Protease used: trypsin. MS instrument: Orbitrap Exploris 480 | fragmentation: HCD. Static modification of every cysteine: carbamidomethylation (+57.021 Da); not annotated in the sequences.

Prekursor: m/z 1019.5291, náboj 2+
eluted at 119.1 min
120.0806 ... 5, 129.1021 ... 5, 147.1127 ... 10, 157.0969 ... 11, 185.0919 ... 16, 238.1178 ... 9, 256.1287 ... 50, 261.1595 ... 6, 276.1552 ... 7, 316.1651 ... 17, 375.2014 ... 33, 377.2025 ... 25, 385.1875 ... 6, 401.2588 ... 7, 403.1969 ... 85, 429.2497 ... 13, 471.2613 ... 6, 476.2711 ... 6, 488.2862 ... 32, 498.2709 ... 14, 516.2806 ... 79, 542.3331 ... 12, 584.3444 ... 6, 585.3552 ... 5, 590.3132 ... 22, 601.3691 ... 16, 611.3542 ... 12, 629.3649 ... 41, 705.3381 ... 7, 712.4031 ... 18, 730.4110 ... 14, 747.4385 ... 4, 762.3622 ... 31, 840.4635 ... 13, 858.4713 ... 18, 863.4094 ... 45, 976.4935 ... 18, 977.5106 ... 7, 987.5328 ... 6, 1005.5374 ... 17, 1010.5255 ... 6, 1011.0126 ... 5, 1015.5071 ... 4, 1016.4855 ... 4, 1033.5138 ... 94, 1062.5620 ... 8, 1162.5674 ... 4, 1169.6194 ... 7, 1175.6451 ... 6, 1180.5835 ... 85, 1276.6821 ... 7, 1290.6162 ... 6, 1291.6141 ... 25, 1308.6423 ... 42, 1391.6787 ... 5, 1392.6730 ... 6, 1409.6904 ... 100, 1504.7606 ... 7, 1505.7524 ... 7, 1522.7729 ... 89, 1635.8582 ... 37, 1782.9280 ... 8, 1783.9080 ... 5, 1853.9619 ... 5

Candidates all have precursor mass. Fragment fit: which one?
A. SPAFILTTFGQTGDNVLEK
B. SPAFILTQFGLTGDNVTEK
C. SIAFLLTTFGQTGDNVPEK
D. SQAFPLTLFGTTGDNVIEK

B. Ion matches (b and y): 15 for A, 28 for B, 2 for C and 8 for D.

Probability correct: 99%
Labelled peaks: 1409.6904 -> y13, 1033.5138 -> y10, 1522.7729 -> y14, 1180.5835 -> y11, 403.1969 -> b4, 516.2806 -> b5, 256.1287 -> b3, 863.4094 -> y8, 1308.6423 -> y12, 629.3649 -> b6, 1635.8582 -> y15, 375.2014 -> a4, 488.2862 -> a5, 762.3622 -> y7, 1291.6141 -> y12-NH3, 377.2025 -> y3, 590.3132 -> y5, 858.4713 -> b8, 976.4935 -> y9, 712.4031 -> b7-H2O, 316.1651 -> int. PAF, 1005.5374 -> b9, 601.3691 -> a6, 185.0919 -> b2, 730.4110 -> b7, 498.2709 -> b5-H2O, 429.2497 -> int. PAFI, 840.4635 -> b8-H2O, 611.3542 -> b6-H2O, 542.3331 -> int. PAFIL, 157.0969 -> a2, 147.1127 -> y1, 238.1178 -> b3-H2O, 1062.5620 -> b10, 1782.9280 -> y16, 1505.7524 -> y14-NH3, 705.3381 -> y6, 1504.7606 -> y14-H2O, 276.1552 -> y2, 1276.6821 -> b12, 1010.5255 -> p-H2O++, 385.1875 -> b4-H2O, 987.5328 -> b9-H2O, 261.1595 -> int. FI, 476.2711 -> y4, 1392.6730 -> y13-NH3, 1175.6451 -> b11, 1391.6787 -> y13-H2O, 1853.9619 -> y17, 129.1021 -> y1-H2O, 120.0806 -> immonium F, 1011.0126 -> p-NH3++, 1162.5674 -> y11-H2O, 1015.5071 -> y10-H2O, 1016.4855 -> y10-NH3